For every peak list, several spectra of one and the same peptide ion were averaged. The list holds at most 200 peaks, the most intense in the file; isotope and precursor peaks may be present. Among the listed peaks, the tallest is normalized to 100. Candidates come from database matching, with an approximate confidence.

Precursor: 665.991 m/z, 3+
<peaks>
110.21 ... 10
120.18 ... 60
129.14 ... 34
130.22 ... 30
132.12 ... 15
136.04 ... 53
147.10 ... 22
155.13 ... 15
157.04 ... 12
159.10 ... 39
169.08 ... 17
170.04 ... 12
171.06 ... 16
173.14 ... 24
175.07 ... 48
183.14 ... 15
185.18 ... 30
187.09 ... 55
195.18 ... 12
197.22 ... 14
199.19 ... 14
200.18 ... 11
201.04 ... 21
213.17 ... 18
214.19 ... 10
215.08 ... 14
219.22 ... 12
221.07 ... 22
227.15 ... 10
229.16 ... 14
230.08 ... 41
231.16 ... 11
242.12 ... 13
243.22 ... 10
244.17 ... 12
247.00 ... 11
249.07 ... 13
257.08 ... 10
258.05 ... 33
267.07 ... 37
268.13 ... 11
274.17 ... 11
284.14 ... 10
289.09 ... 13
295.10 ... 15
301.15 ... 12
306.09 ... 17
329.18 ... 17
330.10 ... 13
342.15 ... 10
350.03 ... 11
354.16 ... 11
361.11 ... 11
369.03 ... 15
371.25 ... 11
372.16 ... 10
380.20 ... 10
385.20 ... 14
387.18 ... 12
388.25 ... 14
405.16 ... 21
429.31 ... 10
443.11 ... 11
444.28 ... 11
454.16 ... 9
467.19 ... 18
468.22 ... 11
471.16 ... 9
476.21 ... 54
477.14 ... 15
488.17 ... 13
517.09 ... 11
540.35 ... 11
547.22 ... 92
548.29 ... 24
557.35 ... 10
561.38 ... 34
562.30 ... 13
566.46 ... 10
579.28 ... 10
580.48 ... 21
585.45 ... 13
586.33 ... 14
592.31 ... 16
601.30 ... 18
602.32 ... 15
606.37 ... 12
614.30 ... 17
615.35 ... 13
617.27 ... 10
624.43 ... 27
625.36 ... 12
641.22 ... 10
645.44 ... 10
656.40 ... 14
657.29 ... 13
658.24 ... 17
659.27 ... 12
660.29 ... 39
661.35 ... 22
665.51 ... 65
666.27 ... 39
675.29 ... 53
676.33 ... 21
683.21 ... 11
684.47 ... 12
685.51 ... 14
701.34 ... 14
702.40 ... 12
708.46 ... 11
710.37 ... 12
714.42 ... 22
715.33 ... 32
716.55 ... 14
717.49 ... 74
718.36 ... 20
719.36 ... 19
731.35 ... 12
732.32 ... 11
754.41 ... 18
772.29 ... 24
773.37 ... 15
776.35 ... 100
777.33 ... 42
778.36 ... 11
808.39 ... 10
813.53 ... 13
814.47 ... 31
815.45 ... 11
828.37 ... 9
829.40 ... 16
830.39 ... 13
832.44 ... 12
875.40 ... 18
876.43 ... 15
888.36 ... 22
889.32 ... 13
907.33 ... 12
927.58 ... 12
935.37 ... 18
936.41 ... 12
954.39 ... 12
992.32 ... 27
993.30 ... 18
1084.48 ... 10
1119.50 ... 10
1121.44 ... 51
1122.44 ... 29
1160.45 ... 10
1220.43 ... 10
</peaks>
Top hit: LSEHFSAYGEVTQAAVMR
Match probability: 0.99
PTMs: none; Calculated mass: 1994.9520 Da; Explained intensity: 35%; Residues the ladder does not order: L1-S2, E3-H4
Assignments:
y7	776.35
y5	547.22
imm. F	120.18
y4	476.21
imm. Y	136.04
y6	675.29
b10	1121.44
y1	175.07
y7+i	777.33
precursor-H2O^3	660.29
b10^2	561.38
b10+i	1122.44
b9	992.32
y5+i	548.29
b7	772.29
b2	201.04
y6+i	676.33
y3	405.16
b4	467.19
y8	875.40
b8	935.37
b9+i	993.30
y2	306.09
y6-NH3	658.24
b5	614.30
y4+i	477.14
b7+i	773.37
b6	701.34
y2-NH3	289.09
y3-H2O or b7^2	387.18
b8+i	936.41
y1-H2O	157.04
b11	1220.43

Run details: Taxonomy: Zea mays. How were the ions fragmented? By HCD. Expect fragment mass errors of up to 0.5 m/z.